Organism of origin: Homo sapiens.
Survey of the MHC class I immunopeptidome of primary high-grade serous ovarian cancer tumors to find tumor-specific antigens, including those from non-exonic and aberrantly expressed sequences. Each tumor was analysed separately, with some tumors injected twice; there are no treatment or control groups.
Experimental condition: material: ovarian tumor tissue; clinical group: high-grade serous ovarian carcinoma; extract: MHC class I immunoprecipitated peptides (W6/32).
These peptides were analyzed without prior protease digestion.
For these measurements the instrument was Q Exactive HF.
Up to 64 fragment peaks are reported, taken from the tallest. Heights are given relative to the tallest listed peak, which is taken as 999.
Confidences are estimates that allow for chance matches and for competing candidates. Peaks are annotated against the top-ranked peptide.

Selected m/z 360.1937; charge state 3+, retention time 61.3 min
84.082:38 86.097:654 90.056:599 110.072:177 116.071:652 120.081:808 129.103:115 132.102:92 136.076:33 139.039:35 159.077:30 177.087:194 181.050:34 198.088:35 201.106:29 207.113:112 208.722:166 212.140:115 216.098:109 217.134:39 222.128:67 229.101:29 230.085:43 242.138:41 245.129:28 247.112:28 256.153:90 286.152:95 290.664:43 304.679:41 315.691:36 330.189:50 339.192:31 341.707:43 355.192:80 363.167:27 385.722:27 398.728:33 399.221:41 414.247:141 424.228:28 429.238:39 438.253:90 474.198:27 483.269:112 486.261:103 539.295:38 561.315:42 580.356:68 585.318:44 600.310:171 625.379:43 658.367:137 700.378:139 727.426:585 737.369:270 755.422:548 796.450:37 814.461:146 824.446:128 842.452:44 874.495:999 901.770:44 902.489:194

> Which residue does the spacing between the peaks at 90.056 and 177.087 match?
Gap of 87.031 observed, consistent with residue mass 87.032 for serine (S).

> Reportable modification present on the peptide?
Modifications to report: none.

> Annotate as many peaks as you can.
90.056 → y1
177.087 → y2
286.152 → b2
414.247 → b3
256.153 → b4^2
304.679 → b5^2
755.422 → b6
902.489 → b7
159.077 → y2-H2O
486.261 → b8-H2O^2
727.426 → a6
874.495 → a7
84.082 → imm. K-NH3
120.081 → imm. F

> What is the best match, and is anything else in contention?
  REKPPFFSA, 0.99

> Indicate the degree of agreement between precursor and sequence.
Theory gives m/z 360.1942; the error is then -1.4 ppm.

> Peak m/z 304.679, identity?
At m/z 304.679: b5^2, corresponding to the first 5 residues (REKPP), charge 2+.

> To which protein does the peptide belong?
ATP-binding cassette sub-family C member 3 (ABCC3, O15438), residues 191 to 199.